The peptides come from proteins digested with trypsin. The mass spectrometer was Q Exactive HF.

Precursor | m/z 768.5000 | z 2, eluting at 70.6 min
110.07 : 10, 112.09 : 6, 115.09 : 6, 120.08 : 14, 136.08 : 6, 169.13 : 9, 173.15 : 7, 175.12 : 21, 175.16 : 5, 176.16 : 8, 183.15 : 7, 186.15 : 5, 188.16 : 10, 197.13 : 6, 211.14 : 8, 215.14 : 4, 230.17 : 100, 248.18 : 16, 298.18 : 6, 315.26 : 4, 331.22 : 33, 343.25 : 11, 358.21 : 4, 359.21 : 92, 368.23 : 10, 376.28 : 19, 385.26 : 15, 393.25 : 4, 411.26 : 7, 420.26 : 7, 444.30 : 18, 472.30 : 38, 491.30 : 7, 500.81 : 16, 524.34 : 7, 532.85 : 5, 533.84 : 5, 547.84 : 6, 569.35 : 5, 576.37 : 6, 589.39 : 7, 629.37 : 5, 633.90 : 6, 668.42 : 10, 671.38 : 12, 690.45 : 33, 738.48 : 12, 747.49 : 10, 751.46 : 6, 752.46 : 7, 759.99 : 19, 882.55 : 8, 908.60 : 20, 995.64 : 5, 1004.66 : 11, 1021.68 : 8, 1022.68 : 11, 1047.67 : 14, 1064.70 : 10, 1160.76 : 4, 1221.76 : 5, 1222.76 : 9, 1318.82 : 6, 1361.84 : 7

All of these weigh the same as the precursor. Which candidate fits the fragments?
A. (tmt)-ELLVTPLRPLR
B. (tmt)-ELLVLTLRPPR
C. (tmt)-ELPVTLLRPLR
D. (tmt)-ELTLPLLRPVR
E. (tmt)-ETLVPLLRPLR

C fits best. b and y ions matched to peaks: 10 for A, 6 for B, 12 for C, 6 for D and 7 for E.

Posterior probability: 0.99
Annotated peaks:
112.09 → imm(R-NH3)
169.13 → internal PV-CO
175.12 → y1+
183.15 → internal LP-CO
197.13 → internal PV
211.14 → internal LP
215.14 → internal TL
230.17 → whole tag
298.18 → internal PVT
331.22 → a1+
359.21 → b1+
368.23 → y3-NH3+
385.26 → y3+
411.26 → internal LPVT
444.30 → a2+
472.30 → b2+
524.34 → y9-NH3++
532.85 → y9++
569.35 → b3+
576.37 → b8++
589.39 → y10++
668.42 → b4+
751.46 → b5-H2O+
759.99 → p-NH3++
882.55 → b6+
995.64 → b7+
1047.67 → y9-NH3+
1064.70 → y9+
1160.76 → y10-NH3+